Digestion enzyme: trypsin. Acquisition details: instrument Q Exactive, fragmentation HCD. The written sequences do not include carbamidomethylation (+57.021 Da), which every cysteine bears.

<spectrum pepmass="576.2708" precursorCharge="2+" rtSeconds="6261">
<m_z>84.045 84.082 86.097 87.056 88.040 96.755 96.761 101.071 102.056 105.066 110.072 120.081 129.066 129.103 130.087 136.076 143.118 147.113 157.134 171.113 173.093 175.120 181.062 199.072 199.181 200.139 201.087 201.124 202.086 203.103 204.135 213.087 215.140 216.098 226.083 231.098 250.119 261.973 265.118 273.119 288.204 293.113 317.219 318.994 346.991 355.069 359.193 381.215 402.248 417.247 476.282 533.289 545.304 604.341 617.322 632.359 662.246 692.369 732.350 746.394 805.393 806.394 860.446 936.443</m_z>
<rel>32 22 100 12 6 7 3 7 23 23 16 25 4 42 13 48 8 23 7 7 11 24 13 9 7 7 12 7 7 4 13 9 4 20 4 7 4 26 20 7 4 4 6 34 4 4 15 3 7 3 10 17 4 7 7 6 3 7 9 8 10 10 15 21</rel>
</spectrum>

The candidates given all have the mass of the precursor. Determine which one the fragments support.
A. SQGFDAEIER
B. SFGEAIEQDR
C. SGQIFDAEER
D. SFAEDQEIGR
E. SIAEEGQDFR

Option A. Totals of matched b and y ions: 7 for A, 1 for B, 2 for C, 1 for D and 2 for E.

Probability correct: 99%
Fragment ions: 84.05 (imm E-H2O), 86.10 (imm L/I), 88.04 (imm D), 101.07 (imm Q), 102.06 (imm E), 120.08 (imm F), 175.12 (y(1)), 199.07 (b(2)-NH3), 216.10 (b(2)), 273.12 (b(3)), 417.25 (y(3)), 617.32 (y(5)), 732.35 (y(6)), 936.44 (y(8))
Another precursor seems to contribute: YENNVMNIR (2+), giving 288.20 (y(2)), 293.11 (b(2)), 402.25 (y(3)), 533.29 (y(4)), 632.36 (y(5)), 746.39 (y(6)), 860.45 (y(7))